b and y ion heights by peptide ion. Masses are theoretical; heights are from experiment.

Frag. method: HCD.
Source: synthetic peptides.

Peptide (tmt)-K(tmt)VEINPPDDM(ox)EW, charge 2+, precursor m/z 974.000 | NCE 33
205.097 3 "y1+"; 334.140 1 "y2+"; 481.175 3 "y3+"
570.363 26 "b6++"; 587.428 20 "b1+"; 618.889 1 "b7++"
676.403 20 "b8++"; 686.497 11 "b2+"; 733.916 37 "b9++"
807.434 7 "b10++"; 808.282 9 "y6+"; 815.539 33 "b3+"
871.955 10 "b11++"; 905.335 47 "y7+"; 928.623 23 "b4+"
1019.378 1 "y8+"; 1042.666 100 "b5+"; 1139.719 3 "b6+"
1351.799 2 "b8+"; 1466.826 2 "b9+"

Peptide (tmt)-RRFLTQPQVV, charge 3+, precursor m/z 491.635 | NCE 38
118.086 17 "y1+"; 217.155 10 "y2+"; 271.690 1 "b2++"
345.213 4 "y3+"; 386.271 1 "b1+"; 452.290 7 "b5++"
516.319 100 "b6++"; 564.846 28 "b7++"; 628.875 88 "b8++"
678.409 4 "b9++"

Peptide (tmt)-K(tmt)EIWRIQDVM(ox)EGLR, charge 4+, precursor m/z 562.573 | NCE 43
175.119 93 "y1+"; 288.203 9 "y2+"; 294.218 14 "b1++"
345.224 53 "y3+"; 358.739 40 "b2++"; 391.250 12 "b5+++"
415.281 44 "b3++"; 471.631 6 "b7+++"; 474.267 21 "y4+"
508.321 21 "b4++"; 509.973 100 "b8+++"; 542.996 17 "b9+++"
586.371 3 "b5++"; 587.428 4 "b1+"; 592.008 4 "b10+++"
642.913 5 "b6++"; 706.943 3 "b7++"; 720.371 2 "y6+"
764.456 26 "b8++"; 813.990 7 "b9++"; 829.555 2 "b3+"

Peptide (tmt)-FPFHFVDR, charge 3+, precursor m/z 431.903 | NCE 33
175.119 36 "y1+"; 290.146 4 "y2+"; 337.174 26 "y5++"
377.239 83 "b1+"; 379.713 17 "b4++"; 389.214 29 "y3+"
459.235 7 "y7++"; 474.291 13 "b2+"; 536.283 100 "y4+"
560.295 3 "b7++"; 621.360 95 "b3+"; 673.342 20 "y5+"
758.419 3 "b4+"; 820.410 3 "y6+"

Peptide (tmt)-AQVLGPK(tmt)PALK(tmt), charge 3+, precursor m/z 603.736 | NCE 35
301.207 30 "b1+"; 376.276 30 "y1+"; 429.266 44 "b2+"
489.360 18 "y2+"; 507.857 2 "y5++"; 528.334 45 "b3+"
556.384 38 "y6++"; 560.397 10 "y3+"; 576.879 100 "b7++"
584.895 71 "y7++"; 625.405 8 "b8++"; 641.418 76 "b4+"
657.450 100 "y4+"; 660.924 19 "b9++"; 690.971 18 "y9++"
698.440 24 "b5+"; 717.466 12 "b10++"; 755.000 17 "y10++"
1014.708 5 "y5+"; 1111.760 3 "y6+"; 1152.750 2 "b7+"
1168.782 6 "y7+"; 1281.866 2 "y8+"

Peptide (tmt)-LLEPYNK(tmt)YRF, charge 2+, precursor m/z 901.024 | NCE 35
322.187 5 "y2+"; 343.254 100 "b1+"; 456.338 52 "b2+"
485.251 3 "y3+"; 585.381 68 "b3+"; 608.837 20 "y7++"
658.903 1 "b7++"; 673.359 3 "y8++"; 682.434 4 "b4+"
729.901 2 "y9++"; 740.434 4 "b8++"; 818.485 5 "b9++"
842.509 3 "y4+"; 845.497 3 "b5+"; 956.552 4 "y5+"
959.540 3 "b6+"; 1119.615 2 "y6+"; 1216.668 48 "y7+"
1345.710 11 "y8+"; 1458.794 11 "y9+"

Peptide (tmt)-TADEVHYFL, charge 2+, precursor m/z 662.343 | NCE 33
279.170 3 "y2+"; 441.730 100 "b6++"; 442.234 29 "y3+"
517.282 6 "b3+"; 523.261 30 "b7++"; 579.293 3 "y4+"
596.795 8 "b8++"; 646.325 15 "b4+"; 745.393 45 "b5+"
882.452 7 "b6+"

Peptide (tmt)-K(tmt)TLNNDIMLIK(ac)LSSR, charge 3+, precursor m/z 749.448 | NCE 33
175.119 5 "y1+"; 262.151 2 "y2+"; 294.218 3 "b1++"
344.742 4 "b2++"; 349.183 6 "y3+"; 401.284 10 "b3++"
458.305 10 "b4++"; 462.267 7 "y4+"; 515.326 10 "b5++"
572.840 100 "b6++"; 629.382 38 "b7++"; 632.373 15 "y5+"
694.902 36 "b8++"; 745.457 21 "y6+"; 751.444 26 "b9++"
807.986 11 "b10++"; 858.541 15 "y7+"; 893.039 5 "b11++"
949.581 3 "b12++"; 989.581 23 "y8+"; 1036.613 3 "b14++"
1102.665 13 "y9+"; 1217.692 3 "y10+"; 1331.735 2 "y11+"
1445.778 2 "y12+"